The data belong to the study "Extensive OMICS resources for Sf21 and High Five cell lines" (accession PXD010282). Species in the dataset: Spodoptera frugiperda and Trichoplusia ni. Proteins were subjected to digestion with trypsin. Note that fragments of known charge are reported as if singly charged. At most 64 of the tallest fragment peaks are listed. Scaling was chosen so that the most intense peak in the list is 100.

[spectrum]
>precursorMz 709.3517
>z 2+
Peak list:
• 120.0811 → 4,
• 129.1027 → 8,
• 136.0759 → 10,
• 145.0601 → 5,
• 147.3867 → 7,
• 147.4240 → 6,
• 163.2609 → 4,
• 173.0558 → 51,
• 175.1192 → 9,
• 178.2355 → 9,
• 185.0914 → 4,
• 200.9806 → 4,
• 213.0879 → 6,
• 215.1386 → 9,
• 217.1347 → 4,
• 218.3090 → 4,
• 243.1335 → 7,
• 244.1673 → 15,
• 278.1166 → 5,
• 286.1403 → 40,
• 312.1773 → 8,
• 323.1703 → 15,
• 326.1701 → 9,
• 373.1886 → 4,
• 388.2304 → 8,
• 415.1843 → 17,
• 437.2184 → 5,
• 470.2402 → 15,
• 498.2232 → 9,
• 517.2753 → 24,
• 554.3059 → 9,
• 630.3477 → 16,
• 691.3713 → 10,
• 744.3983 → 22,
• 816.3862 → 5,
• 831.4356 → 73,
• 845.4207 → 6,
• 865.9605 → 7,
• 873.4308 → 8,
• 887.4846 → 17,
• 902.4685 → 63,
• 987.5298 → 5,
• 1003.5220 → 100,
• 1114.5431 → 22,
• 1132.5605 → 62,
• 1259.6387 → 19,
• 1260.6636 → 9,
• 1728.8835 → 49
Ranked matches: {"[Carbamyl]-EIETASNLENVR": 0.90}
Formula: C57H96N18O24 | Calculated monoisotopic mass: 1416.6845 Da | Precursor mass error: +3.1 ppm | Protein: oligopeptidase A (LOC113498031, A0A7E5VZF6) | Organism: Trichoplusia ni
Peak assignments: 145.0601 = a1 | 173.0558 = b1 | 175.1192 = y1 | 215.1386 = int. IE-CO | 243.1335 = int. IE | 286.1403 = b2 | 388.2304 = y3 | 415.1843 = b3 | 498.2232 = b4-H2O | 517.2753 = y4 | 630.3477 = y5 | 744.3983 = y6 | 831.4356 = y7 | 902.4685 = y8 | 1003.5220 = y9 | 1114.5431 = y10-H2O | 1132.5605 = y10